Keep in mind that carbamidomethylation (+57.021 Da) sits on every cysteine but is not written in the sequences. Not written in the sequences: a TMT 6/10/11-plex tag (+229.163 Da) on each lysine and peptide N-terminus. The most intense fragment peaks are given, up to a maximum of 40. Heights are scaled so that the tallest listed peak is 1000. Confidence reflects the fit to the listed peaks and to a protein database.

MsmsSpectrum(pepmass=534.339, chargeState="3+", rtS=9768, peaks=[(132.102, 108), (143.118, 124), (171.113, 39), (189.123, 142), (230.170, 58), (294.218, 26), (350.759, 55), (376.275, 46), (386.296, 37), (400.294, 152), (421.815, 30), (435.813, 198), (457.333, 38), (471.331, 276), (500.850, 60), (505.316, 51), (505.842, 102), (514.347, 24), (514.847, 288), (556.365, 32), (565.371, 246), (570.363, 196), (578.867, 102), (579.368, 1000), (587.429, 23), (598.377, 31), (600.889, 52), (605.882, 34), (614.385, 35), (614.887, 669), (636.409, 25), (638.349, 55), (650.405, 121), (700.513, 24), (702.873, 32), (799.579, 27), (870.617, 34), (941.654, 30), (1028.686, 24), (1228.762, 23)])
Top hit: KLVAASQ(deam)AALGL
Conf.: almost certain, 98%
Modifications: deamidation on Q7 | Molecular formula: C67[13C]8H131N15[15N]2O20 | Monoisotopic mass: 1599.9965 Da | Bonds covered: 11 of 11 | Source protein: Albumin (ALB, P02768) | Residues: 598-609 | Observed mass: 1599.995 Da | Residues the ladder does not order: none
Matched peaks: y1 at 132.102, y2-H2O at 171.113, y2 at 189.123, whole tag at 230.170, b1++ at 294.218, b2++ at 350.759, b3++ at 400.294, b4++ at 435.813, b5++ at 471.331, b6-H2O++ at 505.842, b6++ at 514.847, b7-H2O++ at 570.363, b7++ at 579.368, b1 at 587.429, b8-H2O++ at 605.882, b8++ at 614.887, b9++ at 650.405, b2 at 700.513, b3 at 799.579, b4 at 870.617, b5 at 941.654, b6 at 1028.686, b8 at 1228.762

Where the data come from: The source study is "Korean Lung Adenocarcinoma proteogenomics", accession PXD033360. The sample material stems from Homo sapiens. Proteogenomic study of lung adenocarcinoma in never-smokers lacking EGFR and ALK alterations, integrating genome, transcriptome and TMT-based proteome and phosphoproteome of tumors and adjacent normal tissue. Tumors were classified into proliferation, immune, angiogenesis and metabolism subgroups with distinct outcomes. Each run is one high-pH fraction of a TMT 10-plex set mixing several patients' samples. The sample: material: lung tissue; clinical group: never-smoker lung adenocarcinoma without EGFR or ALK alteration; extract: tryptic peptides, high-pH reversed-phase fraction, global proteome; fraction: 22. Digestion protease: trypsin. The instrument in this experiment was Q Exactive; ions were fragmented by HCD.